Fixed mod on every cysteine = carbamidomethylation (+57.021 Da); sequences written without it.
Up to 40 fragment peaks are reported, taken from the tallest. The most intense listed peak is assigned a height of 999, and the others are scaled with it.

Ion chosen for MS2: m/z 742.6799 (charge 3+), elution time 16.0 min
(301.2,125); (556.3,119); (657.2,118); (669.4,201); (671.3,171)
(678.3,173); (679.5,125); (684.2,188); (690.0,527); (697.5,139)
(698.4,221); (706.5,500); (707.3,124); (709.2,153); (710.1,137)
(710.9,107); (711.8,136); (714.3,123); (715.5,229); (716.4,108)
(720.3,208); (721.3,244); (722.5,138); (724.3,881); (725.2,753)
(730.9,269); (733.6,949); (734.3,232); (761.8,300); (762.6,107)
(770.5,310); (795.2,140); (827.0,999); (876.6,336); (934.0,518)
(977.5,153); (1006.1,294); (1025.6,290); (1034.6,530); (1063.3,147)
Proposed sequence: GTGGSDVLQM[+15.9949]QNSEHHGQSIK (prob. 90%)
PTMs: oxidation on M10; Chemical formula: C89H144N30O35S; Calculated mass: 2225.0131 Da; Precursor error: +2.1 ppm; Share of listed intensity explained: 44%; Backbone bonds with an ion: 8 of 20; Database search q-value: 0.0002; Measured neutral mass: 2225.018 Da; Peptide ends: one end was not made by the enzyme; Residues whose order the peaks leave open: G1-T2, D6-V7, M10-H15, H16-K21
Annotated peaks: 669.4 -> y6; 706.5 -> y12^2; 770.5 -> y13^2 +Q; 827.0 -> y14^2 +L; 934.0 -> y16^2 +DV; 977.5 -> y17^2 +S; 1006.1 -> y18^2 +G; 671.3 -> y18^3; 1034.6 -> y19^2 +G; 690.0 -> y19^3; 697.5 -> y12-H2O^2; 1025.6 -> y19-H2O^2; 556.3 -> b7-H2O; 876.6 -> y15^2 or b17^2

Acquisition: Acquisition details: instrument Orbitrap Fusion ETD, fragmentation CID. The fragment scans are low resolution (about ±0.5 m/z). Material: synthetic peptides.